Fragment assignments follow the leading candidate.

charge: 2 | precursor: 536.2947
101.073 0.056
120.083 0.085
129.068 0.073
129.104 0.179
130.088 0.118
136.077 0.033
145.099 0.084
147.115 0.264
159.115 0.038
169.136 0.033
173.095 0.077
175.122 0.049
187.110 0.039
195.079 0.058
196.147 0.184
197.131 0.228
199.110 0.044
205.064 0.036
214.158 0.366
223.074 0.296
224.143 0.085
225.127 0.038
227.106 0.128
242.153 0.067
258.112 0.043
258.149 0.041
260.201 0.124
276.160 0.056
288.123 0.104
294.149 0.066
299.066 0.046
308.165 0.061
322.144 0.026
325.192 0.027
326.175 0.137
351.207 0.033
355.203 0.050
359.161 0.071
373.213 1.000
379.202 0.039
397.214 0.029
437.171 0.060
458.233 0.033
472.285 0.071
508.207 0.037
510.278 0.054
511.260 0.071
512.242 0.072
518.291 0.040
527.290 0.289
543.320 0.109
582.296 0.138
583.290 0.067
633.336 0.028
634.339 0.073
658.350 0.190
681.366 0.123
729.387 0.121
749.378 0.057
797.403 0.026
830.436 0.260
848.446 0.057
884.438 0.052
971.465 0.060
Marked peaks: y3+ at 373.213; a2+ at 214.158; precursor-H2O++ at 527.290; y1+ at 147.115; y8+ at 830.436; int VP at 197.131; y6+ at 658.350; y1-H2O+ at 129.104; b6-H2O+ at 582.296; b3-NH3+ at 326.175; int PE at 227.106; b7-H2O+ at 681.366; y7+ at 729.387; y1-NH3+ at 130.088; y5+ at 543.320; int TAD at 288.123; b2-H2O+ at 224.143; int TA-CO at 145.099; int TA at 173.095; b5-NH3+ at 512.242; b5-H2O+ at 511.260; int TADA at 359.161; y4+ at 472.285; b2+ at 242.153; y2+ at 276.160; a1+ at 101.073; y3-H2O+ at 355.203; int PE-CO at 199.110; int ADA at 258.112; y2-H2O+ at 258.149; b2-NH3+ at 225.127; int VP-CO at 169.136; b4-NH3+ at 397.214; b3-H2O+ at 325.192
ID: QITADAVPEK (confident)
Molecular formula: C46H78N12O17
Monoisotopic mass: 1070.5608 Da
Precursor mass error: +13.1 ppm
Intensity explained: 71%
Backbone bonds with an ion: 8 of 9
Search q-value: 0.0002
From protein: Cell shape-determining protein MreC (mreC, A0AAW9K013)
Residues the ladder does not order: Q1-I2

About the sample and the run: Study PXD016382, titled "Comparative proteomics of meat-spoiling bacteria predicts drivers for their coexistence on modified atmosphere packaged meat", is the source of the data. Experimental condition: material: bacterial cells; medium: meat simulation medium; time: exponential growth phase. The protease here was trypsin. These are HCD spectra acquired on Q Exactive HF-X.